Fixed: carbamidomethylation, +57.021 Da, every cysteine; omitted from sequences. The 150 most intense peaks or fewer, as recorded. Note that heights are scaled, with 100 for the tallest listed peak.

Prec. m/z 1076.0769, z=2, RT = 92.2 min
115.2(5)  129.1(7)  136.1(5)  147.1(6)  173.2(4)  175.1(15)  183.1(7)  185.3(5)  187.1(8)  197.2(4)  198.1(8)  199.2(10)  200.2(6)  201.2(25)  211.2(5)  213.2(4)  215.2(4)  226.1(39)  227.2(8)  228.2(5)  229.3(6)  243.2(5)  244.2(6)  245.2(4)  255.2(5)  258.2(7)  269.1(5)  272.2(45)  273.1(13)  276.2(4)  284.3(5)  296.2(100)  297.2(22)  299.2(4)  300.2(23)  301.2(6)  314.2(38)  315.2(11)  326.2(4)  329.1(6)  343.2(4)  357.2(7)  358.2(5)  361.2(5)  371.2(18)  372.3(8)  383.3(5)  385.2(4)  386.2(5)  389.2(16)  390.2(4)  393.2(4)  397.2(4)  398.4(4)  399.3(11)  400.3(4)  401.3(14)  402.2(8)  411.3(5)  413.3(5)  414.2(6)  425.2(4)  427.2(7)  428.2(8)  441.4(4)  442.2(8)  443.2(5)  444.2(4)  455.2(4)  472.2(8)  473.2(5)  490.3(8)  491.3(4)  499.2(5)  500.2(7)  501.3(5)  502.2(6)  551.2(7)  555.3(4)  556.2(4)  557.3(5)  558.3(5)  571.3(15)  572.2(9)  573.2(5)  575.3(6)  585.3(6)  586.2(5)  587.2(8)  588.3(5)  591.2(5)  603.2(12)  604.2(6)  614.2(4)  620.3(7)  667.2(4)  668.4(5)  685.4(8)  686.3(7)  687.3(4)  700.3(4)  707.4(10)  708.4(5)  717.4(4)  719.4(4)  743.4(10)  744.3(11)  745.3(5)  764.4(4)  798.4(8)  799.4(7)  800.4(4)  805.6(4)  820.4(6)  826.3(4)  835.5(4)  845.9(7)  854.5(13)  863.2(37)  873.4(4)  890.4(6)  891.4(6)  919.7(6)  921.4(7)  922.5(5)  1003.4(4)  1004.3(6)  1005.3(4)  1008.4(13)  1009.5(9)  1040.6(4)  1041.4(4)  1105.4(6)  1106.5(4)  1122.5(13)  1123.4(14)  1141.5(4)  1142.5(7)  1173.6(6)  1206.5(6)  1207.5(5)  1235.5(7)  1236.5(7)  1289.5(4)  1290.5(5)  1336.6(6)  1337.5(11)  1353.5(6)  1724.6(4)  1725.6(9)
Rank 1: LSIIPQYTLNSTLSW[Dioxidation]QVR [fairly high]
Formula: C97H155N25O30
Theoretical neutral mass: 2150.1372 Da
Mass error: +1.0 ppm
Explained intensity: 29%
Backbone bonds with an ion: 11 of 17
Residues the ladder does not order: L1-S2, P5-Y7, T8-L9, W15-V17
Fragment matches: 175.1: y1+, 620.3: y4+, 707.4: y5+, 820.4: y6+, 921.4: y7+, 1008.4: y8+, 1122.5: y9+, 1336.6: y11+, 863.2: y14++, 201.2: b2+, 314.2: b3+, 427.2: b4+, 385.2: y3-NH3+, 603.2: y4-NH3+, 183.1: b2-H2O+, 296.2: b3-H2O+, 798.4: b7-NH3+, 173.2: a2+, 399.3: a4+, 136.1: Y immonium, 604.2: y4-NH3+ isotope, 708.4: y5+ isotope, 922.5: y7+ isotope, 1009.5: y8+ isotope

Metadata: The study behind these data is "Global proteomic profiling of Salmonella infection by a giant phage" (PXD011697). The sample was taken from Salmonella phage SPN3US. Recorded for this sample: material: cells; medium: M9CA medium with glucose. Digestion of the proteins employed trypsin. MS instrument: Orbitrap Fusion Lumos. Expect fragment mass errors of up to 0.5 m/z.